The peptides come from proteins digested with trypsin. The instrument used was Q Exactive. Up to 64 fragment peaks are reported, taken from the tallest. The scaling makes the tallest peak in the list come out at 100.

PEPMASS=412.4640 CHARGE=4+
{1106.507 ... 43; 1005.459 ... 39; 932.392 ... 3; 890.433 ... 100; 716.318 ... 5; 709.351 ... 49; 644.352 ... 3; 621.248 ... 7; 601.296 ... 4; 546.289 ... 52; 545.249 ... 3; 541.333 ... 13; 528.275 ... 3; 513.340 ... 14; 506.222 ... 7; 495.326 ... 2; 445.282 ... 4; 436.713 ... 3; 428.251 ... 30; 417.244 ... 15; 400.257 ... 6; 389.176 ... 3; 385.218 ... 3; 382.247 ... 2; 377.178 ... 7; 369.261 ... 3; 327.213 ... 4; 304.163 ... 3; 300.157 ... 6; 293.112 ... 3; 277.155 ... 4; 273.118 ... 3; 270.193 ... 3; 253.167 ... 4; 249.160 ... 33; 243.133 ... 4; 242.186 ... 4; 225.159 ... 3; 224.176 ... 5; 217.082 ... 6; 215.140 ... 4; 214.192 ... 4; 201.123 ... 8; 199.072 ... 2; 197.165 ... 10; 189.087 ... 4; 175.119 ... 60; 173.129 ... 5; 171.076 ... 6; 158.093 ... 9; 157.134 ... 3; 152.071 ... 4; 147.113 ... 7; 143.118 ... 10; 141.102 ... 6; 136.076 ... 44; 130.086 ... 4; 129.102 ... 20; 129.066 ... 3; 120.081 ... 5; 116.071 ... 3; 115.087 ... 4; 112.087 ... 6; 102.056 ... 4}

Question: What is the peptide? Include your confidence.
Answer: KIEGITDLRDESDR, probability 99%

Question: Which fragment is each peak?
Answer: 175.119 -> y1, 377.178 -> y3, 506.222 -> y4, 621.248 -> y5, 389.176 -> y6^2, 890.433 -> y7, 1005.459 -> y8, 1106.507 -> y9, 242.186 -> b2, 428.251 -> b4, 541.333 -> b5, 158.093 -> y1-NH3, 273.118 -> y2-NH3, 436.713 -> y7-H2O^2, 545.249 -> y9-NH3^2, 601.296 -> y10-H2O^2, 224.176 -> b2-H2O, 225.159 -> b2-NH3, 214.192 -> a2, 400.257 -> a4, 513.340 -> a5, 189.087 -> int. TD-CO, 199.072 -> int. TD-H2O, 215.140 -> int. IT, 217.082 -> int. TD, 243.133 -> int. IE, 270.193 -> int. LR, 300.157 -> int. IEG, 385.218 -> int. DLR, 102.056 -> immonium E, 112.087 -> immonium R-NH3

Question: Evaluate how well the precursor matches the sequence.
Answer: The theoretical m/z is 412.4641, which gives an error of -0.1 ppm.